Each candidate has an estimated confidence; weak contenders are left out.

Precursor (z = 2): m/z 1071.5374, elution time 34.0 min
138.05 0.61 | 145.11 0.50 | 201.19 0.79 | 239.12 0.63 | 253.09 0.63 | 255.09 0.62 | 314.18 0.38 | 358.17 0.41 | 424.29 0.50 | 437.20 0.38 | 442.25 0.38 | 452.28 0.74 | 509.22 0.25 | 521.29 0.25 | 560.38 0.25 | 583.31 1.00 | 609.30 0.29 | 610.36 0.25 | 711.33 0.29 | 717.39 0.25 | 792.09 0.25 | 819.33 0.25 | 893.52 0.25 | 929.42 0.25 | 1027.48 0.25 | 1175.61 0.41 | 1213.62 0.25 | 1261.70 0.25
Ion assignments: y5 (609.30) | y11 (1213.62) | b1 +(+304.21)-F (452.28) | b2 +M (583.31) | b5 +ADC(+57.02) (929.42) | a1 (424.29)
Candidate sequences:
  (+304.21)-FMADC(+57.02)PHTIGVEFGTR, probability 90%
Mods: an iTRAQ 8-plex tag on the N-terminus and carbamidomethylation on C5
Formula: C87[13C]7H144N25[15N]O27S2
Precursor mass error: +12.2 ppm
Cleavages seen: 4 of 15
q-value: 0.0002
From protein: Ras-related protein Rab-14 (Rab14, P61107)
Location: 36-51
Precursor neutral mass: 2141.060 Da

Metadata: Sample species: Rattus norvegicus. Sample details: strain: Sprague-Dawley; material: whole brain tissue; time: 24 h after surgery; mixed groups: cecal ligation and puncture sepsis and sham surgery. Proteolysis: trypsin. Spectra were acquired on TripleTOF 5600.